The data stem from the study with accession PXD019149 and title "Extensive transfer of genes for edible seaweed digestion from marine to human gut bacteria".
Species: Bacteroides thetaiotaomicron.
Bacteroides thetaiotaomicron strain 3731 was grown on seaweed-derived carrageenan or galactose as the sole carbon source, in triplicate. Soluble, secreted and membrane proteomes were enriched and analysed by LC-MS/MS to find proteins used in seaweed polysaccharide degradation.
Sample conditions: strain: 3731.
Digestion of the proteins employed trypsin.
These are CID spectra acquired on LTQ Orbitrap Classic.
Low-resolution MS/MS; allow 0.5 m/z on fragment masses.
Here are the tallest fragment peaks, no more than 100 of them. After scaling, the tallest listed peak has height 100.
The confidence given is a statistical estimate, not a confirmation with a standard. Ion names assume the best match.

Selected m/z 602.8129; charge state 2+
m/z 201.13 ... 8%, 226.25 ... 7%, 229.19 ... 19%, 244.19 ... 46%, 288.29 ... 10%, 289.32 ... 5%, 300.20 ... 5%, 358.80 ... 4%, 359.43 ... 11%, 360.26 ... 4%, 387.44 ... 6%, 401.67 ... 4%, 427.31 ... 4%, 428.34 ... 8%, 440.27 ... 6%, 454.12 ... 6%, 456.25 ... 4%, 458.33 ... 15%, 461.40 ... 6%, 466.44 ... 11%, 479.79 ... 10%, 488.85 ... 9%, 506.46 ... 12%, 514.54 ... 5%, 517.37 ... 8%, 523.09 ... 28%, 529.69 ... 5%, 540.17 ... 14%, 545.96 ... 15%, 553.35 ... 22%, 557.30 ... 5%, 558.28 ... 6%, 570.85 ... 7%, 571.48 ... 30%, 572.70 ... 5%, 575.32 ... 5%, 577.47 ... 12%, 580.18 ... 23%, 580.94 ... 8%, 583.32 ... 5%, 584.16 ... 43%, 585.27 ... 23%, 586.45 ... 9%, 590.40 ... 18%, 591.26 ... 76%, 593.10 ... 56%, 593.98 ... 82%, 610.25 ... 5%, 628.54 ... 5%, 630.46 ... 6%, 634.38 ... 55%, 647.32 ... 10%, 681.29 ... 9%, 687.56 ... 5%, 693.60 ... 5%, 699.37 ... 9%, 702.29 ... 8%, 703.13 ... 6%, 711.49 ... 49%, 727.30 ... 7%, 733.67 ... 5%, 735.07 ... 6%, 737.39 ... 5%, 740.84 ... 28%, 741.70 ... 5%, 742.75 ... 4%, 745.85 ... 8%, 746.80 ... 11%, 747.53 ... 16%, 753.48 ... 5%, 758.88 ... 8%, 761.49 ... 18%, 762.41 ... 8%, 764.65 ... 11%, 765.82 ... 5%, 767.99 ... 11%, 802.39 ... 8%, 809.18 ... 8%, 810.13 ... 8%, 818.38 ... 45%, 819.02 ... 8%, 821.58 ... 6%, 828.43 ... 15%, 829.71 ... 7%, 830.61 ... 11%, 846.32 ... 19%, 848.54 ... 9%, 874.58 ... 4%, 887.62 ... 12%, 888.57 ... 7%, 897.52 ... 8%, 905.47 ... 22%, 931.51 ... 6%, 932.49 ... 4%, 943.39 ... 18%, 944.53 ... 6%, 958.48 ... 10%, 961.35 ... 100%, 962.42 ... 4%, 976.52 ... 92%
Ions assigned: 201.13 = a2, 226.25 = y2-H2O, 229.19 = b2, 244.19 = y2, 300.20 = b3, 359.43 = y3, 440.27 = b5-H2O, 458.33 = b5, 488.85 = y10++, 506.46 = y4, 553.35 = b6-H2O or y11++, 571.48 = b6, 577.47 = y5, 593.98 = prec-H2O++, 628.54 = b7, 634.38 = y6, 699.37 = b8, 747.53 = y7, 828.43 = b9-H2O, 846.32 = b9, 848.54 = y8, 905.47 = y9, 943.39 = b10-H2O, 944.53 = b10-H2O M+1, 961.35 = b10, 962.42 = b10 M+1, 976.52 = y10
Proposed peptides:
1) VEAGTLGAFDPK	99%
Intensity explained: 44%
Order not shown by the fragments: V1-E2, P11-K12